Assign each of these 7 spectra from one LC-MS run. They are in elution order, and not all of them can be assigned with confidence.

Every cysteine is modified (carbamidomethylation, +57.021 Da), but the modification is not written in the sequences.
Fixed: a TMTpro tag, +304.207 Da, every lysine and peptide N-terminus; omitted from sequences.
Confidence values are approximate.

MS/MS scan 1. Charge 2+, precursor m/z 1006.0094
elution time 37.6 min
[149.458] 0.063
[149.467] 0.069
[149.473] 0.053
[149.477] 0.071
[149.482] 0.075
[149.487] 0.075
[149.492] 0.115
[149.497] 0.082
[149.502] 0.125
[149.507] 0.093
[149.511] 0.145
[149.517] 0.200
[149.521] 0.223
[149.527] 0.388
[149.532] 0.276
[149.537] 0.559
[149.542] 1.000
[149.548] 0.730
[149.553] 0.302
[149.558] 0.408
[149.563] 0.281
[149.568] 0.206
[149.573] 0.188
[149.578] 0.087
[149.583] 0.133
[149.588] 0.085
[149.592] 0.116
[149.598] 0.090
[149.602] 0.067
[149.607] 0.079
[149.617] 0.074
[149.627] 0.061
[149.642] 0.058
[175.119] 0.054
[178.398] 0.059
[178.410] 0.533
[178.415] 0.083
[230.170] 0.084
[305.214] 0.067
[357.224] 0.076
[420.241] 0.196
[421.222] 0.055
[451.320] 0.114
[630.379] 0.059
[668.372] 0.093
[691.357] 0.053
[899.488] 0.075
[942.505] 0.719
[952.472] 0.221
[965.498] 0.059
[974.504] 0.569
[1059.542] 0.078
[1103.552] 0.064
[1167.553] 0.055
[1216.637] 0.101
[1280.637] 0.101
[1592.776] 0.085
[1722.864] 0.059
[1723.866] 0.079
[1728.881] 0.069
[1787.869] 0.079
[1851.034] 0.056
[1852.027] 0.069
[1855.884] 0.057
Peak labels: intact tag 305.21 | b1 420.24 | y1 451.32 | b3 630.38 | y5 952.47 | b6 1059.54
Proposed peptide: DPLWQDPCEDK - doubtful
Neutral mass: 2010.004 Da

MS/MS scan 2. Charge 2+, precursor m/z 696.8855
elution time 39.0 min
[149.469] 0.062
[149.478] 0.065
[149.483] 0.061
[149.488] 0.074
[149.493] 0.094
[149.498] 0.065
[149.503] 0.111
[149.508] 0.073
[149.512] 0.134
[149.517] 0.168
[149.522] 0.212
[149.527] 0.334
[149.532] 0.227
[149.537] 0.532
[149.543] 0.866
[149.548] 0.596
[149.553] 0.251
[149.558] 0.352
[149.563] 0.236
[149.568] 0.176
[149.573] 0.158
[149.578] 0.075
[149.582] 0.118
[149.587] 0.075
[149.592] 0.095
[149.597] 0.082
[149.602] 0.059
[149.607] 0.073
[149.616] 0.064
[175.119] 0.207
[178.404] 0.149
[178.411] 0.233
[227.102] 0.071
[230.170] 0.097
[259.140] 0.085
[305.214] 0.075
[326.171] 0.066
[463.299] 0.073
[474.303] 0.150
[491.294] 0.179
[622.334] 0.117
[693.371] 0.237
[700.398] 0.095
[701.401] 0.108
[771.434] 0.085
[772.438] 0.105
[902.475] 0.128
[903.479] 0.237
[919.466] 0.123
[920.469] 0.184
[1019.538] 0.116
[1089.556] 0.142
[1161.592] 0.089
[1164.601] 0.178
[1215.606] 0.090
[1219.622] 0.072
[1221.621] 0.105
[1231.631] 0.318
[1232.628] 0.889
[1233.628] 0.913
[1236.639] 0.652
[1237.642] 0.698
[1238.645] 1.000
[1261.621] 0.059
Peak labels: y1 175.12 | y2-NH3 259.14 | intact tag 305.21 | a1 463.30 | y4 474.30 | b1 491.29 | b2 622.33 | b3 693.37 | y6 700.40 | y7 771.43 | y8 902.48 | b5 919.47
Proposed peptide: WMAPEVVTR - leaning
Neutral mass: 1391.756 Da

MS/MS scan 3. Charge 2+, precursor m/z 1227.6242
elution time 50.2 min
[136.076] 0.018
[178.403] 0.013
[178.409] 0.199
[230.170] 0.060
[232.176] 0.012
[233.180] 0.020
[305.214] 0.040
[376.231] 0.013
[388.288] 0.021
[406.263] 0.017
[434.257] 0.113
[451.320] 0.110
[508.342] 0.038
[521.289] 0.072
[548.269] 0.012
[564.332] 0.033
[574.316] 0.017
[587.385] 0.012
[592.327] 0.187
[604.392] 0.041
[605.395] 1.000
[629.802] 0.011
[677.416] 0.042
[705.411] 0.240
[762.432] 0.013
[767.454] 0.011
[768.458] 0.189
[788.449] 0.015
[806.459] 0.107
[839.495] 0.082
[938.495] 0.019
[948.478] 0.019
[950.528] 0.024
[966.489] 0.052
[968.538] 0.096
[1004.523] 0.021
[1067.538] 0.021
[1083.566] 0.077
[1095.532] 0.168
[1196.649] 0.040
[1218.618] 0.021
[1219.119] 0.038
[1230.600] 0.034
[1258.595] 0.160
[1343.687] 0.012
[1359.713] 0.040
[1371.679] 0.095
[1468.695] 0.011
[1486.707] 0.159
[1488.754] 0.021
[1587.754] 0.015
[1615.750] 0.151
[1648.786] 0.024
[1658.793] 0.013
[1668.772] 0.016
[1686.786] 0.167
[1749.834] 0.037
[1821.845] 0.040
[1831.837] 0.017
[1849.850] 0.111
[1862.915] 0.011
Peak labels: imm Y 136.08 | intact tag 305.21 | a1 406.26 | b1 434.26 | y1 451.32 | y2 508.34 | b2 521.29 | a3 564.33 | b3-H2O 574.32 | y3-H2O 587.39 | b3 592.33 | y3 605.40 | a4 677.42 | b4 705.41 | y4 768.46 | b5-H2O 788.45 | b5 806.46 | y5 839.50 | a6 938.50 | b6-H2O 948.48 | y6-H2O 950.53 | b6 966.49 | y6 968.54 | a7 1067.54 | y7 1083.57 | b7 1095.53 | y8 1196.65 | prec-H2O^2 1218.62 | prec-NH3^2 1219.12 | a8 1230.60 | b8 1258.60 | a9 1343.69 | y9 1359.71 | b9 1371.68 | b10-H2O 1468.70 | b10 1486.71 | y10 1488.75 | a11 1587.75 | b11 1615.75 | y11 1648.79 | a12 1658.79 | b12-H2O 1668.77 | b12 1686.79 | y12 1749.83 | a13 1821.85 | b13-H2O 1831.84 | b13 1849.85 | y13 1862.92
Proposed peptide: ESAITCEYLDEAYPGK - confident
Elemental formula: C96[13C]14H170N20[15N]4O36S
Calculated monoisotopic mass: 2453.2281 Da
Precursor mass error: +2.3 ppm
Source protein: Glutathione S-transferase omega-1 (GSTO1, P78417)
Neutral mass: 2453.234 Da
Termini: one end was not made by the enzyme

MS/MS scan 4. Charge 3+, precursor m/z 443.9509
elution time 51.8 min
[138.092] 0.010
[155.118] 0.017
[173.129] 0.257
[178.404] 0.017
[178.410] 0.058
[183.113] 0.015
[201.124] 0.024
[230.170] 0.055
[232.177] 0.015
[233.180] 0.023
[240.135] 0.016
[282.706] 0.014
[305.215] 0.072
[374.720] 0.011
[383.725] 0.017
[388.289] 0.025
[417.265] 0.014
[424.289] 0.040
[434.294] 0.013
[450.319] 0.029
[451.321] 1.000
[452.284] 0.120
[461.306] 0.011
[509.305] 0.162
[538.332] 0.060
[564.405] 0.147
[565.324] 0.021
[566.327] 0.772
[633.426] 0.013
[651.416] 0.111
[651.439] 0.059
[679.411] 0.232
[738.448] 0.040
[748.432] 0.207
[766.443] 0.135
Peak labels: internal-LS-CO 173.13 | internal-LS-H2O 183.11 | internal-LS 201.12 | y2^2 282.71 | intact tag 305.22 | a1 424.29 | y1-NH3 434.29 | y1 451.32 | b1 452.28 | b2 509.31 | a3 538.33 | y2 564.41 | b3 566.33 | y3-H2O 633.43 | a4 651.42 | y3 651.44 | b4 679.41 | a5 738.45 | b5-H2O 748.43 | b5 766.44
Proposed peptide: FGGLSIK - confident
Elemental formula: C50[13C]14H106N10[15N]4O15
Calculated monoisotopic mass: 1328.8313 Da
Precursor mass error: -0.3 ppm
Neutral mass: 1328.831 Da
Termini: one end was not made by the enzyme

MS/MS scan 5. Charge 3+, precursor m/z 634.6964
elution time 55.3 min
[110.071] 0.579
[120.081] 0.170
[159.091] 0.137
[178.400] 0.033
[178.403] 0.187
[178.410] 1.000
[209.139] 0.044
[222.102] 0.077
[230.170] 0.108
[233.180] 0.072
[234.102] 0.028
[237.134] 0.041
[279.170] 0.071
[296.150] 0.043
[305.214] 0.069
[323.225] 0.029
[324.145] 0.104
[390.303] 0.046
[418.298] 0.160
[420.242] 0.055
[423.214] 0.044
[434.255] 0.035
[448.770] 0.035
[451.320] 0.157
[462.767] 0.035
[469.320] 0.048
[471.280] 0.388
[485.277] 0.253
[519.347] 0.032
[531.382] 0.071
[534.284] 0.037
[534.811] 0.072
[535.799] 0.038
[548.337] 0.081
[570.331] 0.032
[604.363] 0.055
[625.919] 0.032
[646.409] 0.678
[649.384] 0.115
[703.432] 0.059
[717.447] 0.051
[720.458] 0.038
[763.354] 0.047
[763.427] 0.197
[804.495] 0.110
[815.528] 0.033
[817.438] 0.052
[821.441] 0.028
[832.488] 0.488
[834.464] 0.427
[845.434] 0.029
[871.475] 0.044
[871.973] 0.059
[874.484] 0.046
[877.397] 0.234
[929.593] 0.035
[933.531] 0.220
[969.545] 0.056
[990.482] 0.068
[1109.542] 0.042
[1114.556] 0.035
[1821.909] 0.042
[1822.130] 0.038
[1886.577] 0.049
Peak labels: imm H 110.07 | imm W 159.09 | internal-HV-CO 209.14 | internal-HV 237.13 | internal-WH-CO 296.15 | intact tag 305.21 | internal-WH 324.15 | a1 390.30 | b1 418.30 | internal-WHV 423.21 | y1 451.32 | b5^2 485.28 | b2 531.38 | b6^2 534.81 | y7^2 535.80 | y2 548.34 | b7^2 570.33 | b3 646.41 | y3 649.38 | y4 763.43 | a4 804.50 | y5-NH3 817.44 | b4 832.49 | y5 834.46 | y6 933.53 | b5 969.55
Proposed peptide: ILDWHVANTD[Dehydrated]K - leaning or ILDWHVANT[Dehydrated]DK - doubtful
Too few site-determining ions to place the modification firmly.
Source protein: Transaldolase (TALDO1, P37837)
Neutral mass: 1901.067 Da

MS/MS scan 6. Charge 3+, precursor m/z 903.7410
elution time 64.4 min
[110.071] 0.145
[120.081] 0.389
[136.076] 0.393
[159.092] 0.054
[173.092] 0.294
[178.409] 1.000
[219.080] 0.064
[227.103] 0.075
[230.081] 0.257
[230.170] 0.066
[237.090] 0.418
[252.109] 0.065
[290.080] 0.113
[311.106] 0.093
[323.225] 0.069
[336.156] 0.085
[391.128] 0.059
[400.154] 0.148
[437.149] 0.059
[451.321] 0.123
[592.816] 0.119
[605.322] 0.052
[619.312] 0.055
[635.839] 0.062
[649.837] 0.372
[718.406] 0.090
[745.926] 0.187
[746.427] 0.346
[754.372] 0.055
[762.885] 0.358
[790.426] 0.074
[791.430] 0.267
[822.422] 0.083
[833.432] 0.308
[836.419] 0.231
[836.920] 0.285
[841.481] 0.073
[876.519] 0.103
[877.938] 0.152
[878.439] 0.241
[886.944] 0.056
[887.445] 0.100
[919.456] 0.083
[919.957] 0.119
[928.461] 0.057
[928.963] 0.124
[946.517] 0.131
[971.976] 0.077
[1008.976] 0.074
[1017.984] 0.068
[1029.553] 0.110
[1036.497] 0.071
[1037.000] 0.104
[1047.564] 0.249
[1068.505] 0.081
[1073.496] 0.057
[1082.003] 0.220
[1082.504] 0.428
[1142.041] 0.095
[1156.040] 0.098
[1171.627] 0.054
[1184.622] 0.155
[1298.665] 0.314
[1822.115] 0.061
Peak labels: imm H 110.07 | imm F 120.08 | imm Y 136.08 | y2-CH4SO 173.09 | y2-H2O 219.08 | internal-PE 227.10 | y2 237.09 | internal-HN 252.11 | internal-CE 290.08 | internal-YM[Oxidation] 311.11 | y3-CH4SO 336.16 | internal-TCE 391.13 | y3 400.15 | internal-CEF 437.15 | b8^2 592.82 | b3 605.32 | b9^2 649.84 | b4 718.41 | b11-NH3^2 754.37 | b11^2 762.89 | b5 833.43 | b12^2 836.42 | b12^2 M+1 836.92 | b13-H2O^2 877.94 | b13-H2O^2 M+1 878.44 | b13^2 886.94 | b13^2 M+1 887.45 | b14-H2O^2 928.46 | b14-H2O^2 M+1 928.96 | b6 946.52 | b15-NH3^2 1008.98 | b7-H2O 1029.55 | b7 1047.56 | b16-NH3^2 1073.50 | b16^2 1082.00 | b16^2 M+1 1082.50 | b8 1184.62 | b9 1298.67
Proposed peptide: NEGIDLTHNPEFTTCEFYM[Oxidation]A - confident
Elemental formula: C112[13C]7H174N26[15N]2O40S2
Calculated monoisotopic mass: 2708.2059 Da
Precursor mass error: -1.7 ppm
Source protein: Lysine--tRNA ligase (KARS1, Q15046)
Neutral mass: 2708.201 Da
Termini: one end was not made by the enzyme

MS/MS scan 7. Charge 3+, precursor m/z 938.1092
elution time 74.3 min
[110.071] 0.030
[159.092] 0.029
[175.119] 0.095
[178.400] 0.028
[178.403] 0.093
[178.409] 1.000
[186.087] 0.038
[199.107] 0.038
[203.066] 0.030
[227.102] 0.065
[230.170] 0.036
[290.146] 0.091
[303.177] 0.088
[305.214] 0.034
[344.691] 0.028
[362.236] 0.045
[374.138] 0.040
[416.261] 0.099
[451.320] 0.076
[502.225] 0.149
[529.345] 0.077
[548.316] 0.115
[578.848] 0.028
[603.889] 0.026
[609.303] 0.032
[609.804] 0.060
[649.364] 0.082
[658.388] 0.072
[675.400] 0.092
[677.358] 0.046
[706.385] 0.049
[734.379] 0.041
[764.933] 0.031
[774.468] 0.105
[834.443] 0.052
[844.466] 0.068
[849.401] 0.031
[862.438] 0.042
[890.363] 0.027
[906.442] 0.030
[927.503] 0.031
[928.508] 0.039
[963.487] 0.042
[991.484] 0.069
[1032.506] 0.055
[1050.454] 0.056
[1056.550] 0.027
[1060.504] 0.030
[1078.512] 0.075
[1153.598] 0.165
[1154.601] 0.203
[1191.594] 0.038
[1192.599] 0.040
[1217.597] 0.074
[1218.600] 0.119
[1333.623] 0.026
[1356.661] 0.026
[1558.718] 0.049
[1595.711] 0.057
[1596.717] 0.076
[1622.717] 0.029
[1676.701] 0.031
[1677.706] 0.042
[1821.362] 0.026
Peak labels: imm W 159.09 | y1 175.12 | y2 303.18 | intact tag 305.21 | b1 362.24 | internal-PEM[Oxidation] 374.14 | y3 416.26 | y4 529.35 | b2 548.32 | y9^2 609.30 | b3 649.36 | y5 658.39 | b4 706.39 | b5 834.44 | y6 844.47 | y7-CH4SO 927.50 | b6 963.49 | y8-CH4SO 1056.55 | b7-H2O 1060.50 | b7 1078.51 | y9-CH4SO 1153.60 | y9-CH4SO M+1 1154.60 | b8 1191.59 | b8 M+1 1192.60 | y9 1217.60 | b12 1595.71 | b12 M+1 1596.72
Proposed peptide: GWTGQES[Formyl]LSDSDPEM[Oxidation]WELLQR - tentative or GWT[Formyl]GQESLSDSDPEM[Oxidation]WELLQR - doubtful
Too few site-determining ions to place the modification firmly.
Source protein: Serine hydroxymethyltransferase, mitochondrial (SHMT2, P34897)
Neutral mass: 2811.306 Da

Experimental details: The sample originates from Homo sapiens. Proteolysis: trypsin. The measurements used Orbitrap Fusion Lumos as the mass spectrometer and HCD for fragmentation.